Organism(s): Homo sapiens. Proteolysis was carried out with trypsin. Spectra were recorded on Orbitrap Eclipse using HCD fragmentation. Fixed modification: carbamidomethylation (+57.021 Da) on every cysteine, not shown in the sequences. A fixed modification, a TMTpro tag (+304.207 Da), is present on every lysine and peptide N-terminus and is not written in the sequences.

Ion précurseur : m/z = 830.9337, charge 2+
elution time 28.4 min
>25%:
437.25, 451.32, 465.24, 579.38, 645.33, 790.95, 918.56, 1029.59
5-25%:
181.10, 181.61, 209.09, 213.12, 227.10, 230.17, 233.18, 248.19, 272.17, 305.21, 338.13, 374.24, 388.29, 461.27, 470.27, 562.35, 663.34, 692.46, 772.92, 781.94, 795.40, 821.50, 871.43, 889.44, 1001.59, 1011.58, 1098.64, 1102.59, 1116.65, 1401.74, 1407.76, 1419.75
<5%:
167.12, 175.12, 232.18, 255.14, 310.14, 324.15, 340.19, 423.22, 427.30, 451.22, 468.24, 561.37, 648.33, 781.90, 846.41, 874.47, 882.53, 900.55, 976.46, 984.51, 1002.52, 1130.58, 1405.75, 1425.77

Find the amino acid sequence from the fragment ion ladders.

The precursor ion (m/z 830.9337, charge 2+) has a neutral mass of 1659.853 Da.

Beginning at water plus a proton (19.018), read the y ions from the C-terminus:
y1 451.32: +432.30 = K(+304.21)
y2 579.38: +128.06 = Q
y3 692.46: +113.08 = L/I
y4 821.50: +129.04 = E
y5 918.56: +97.06 = P
Remainder from the last y ion to MH+: 742.30 = an open gap

Result: {742.30}PELQK, incomplete where a mass is shown. Each L may be isoleucine.

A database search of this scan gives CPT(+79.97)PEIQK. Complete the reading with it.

The gap of 742.30 is (+304.21)-C(+57.02)PT(+79.97), calculated 742.305.
Whole peptide: calculated 1659.855 Da, measured 1659.853.

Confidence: 99%
Identified fragments:
451.32 y1
579.38 y2
692.46 y3
821.50 y4
918.56 y5
465.24 b1
561.37 y2-H2O
562.35 y2-NH3
900.55 y5-H2O
1001.59 y6-H3PO4
1098.64 y7-H3PO4
645.33 b3-H3PO4
871.43 b5-H3PO4
984.51 b6-H3PO4
437.25 a1
781.94 p-H3PO4++
209.09 PE-H2O internal
227.10 PE internal
340.19 PEI internal
468.24 PEIQ internal
305.21 cleaved tag